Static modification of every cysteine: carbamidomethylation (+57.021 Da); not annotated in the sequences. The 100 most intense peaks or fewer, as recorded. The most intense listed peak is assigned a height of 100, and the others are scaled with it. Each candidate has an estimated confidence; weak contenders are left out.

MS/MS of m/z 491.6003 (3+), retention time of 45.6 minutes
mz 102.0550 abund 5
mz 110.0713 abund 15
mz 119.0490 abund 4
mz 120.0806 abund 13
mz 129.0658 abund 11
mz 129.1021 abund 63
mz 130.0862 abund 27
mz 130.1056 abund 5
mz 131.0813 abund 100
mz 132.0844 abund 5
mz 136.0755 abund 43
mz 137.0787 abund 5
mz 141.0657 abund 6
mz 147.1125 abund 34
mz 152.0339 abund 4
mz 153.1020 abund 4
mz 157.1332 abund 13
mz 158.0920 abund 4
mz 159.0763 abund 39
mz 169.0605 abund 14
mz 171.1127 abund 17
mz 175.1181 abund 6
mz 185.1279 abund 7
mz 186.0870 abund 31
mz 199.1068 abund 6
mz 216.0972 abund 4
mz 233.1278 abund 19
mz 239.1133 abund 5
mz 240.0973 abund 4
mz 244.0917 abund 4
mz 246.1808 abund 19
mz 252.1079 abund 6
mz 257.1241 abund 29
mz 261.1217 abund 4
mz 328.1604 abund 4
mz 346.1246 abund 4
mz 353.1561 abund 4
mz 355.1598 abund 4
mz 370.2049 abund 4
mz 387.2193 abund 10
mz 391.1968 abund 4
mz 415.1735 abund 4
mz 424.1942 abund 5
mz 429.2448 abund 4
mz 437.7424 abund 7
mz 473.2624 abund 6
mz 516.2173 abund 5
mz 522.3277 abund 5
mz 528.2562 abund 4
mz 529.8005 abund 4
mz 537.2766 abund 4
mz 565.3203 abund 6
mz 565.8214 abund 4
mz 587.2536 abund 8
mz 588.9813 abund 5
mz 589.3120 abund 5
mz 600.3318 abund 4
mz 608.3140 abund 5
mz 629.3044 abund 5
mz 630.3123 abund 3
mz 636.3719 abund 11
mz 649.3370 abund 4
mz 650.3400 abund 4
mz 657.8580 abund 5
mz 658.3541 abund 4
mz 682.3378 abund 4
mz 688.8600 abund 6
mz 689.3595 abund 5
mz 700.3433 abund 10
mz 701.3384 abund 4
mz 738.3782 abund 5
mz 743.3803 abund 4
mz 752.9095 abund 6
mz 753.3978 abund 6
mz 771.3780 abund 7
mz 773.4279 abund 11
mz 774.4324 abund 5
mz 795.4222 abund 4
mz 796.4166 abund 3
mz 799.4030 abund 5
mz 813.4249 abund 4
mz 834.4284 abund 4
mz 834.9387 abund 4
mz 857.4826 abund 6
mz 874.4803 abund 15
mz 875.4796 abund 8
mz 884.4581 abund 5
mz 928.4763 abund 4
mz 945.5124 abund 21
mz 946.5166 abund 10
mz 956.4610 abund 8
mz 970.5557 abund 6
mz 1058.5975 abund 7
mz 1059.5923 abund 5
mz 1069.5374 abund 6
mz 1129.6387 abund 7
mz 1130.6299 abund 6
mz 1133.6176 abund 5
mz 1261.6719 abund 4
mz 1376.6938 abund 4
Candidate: SAGQALATHNYIVK
Conf.: 99%
Modifications: none
Calculated mass: 1471.7783 Da
Precursor error: +0.5 ppm
Share of listed intensity explained: 69%
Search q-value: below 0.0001
Species: Mytilus edulis
Precursor neutral mass: 1471.779 Da
Stretches of unproven order: S1-A2, Y11-I12
Annotated peaks:
  131.0813 a2+
  129.1021 y1-H2O+
  136.0755 imm. Y
  159.0763 b2+
  147.1125 y1+
  186.0870 GQ internal
  257.1241 AGQ internal
  130.0862 y1-NH3+
  945.5124 y8+
  246.1808 y2+
  110.0713 imm. H
  874.4803 y7+
  157.1332 AL-CO internal
  129.0658 AG internal
  636.3719 y5+
  773.4279 y6+
  946.5166 y8+ iso1
  387.2193 y6++
  875.4796 y7+ iso1
  185.1279 AL internal
  1129.6387 y10+
  437.7424 y7++
  1058.5975 y9+
  473.2624 y8++
  565.3203 y10++
  141.0657 b2-H2O+
  252.1079 HN internal
  516.2173 THNY internal
  774.4324 y6+ iso1
  132.0844 a2+ iso1
  424.1942 ATHN internal
  522.3277 y4+
  137.0787 imm. Y iso1
  239.1133 TH internal
  657.8580 y12++
  130.1056 y1-H2O+ iso1
  1059.5923 y9+ iso1
  528.2562 HNYI internal
  529.8005 y9++
  353.1561 THN internal
  216.0972 b3+
  158.0920 GQ-CO internal
  415.1735 HNY internal
  370.2049 GQAL internal
  328.1604 AGQA internal
  565.8214 y10++ iso1
  658.3541 y12++ iso1
  391.1968 NYI internal

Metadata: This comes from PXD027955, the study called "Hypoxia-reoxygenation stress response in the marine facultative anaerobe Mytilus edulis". Sample organism: Mytilus edulis. Sample conditions: material: digestive gland mitochondria; extract: phosphoprotein enrichment; treatment: hypoxia-reoxygenation (10 min anoxia, 15 min reoxygenation). Digestion: trypsin. MS used: Q Exactive.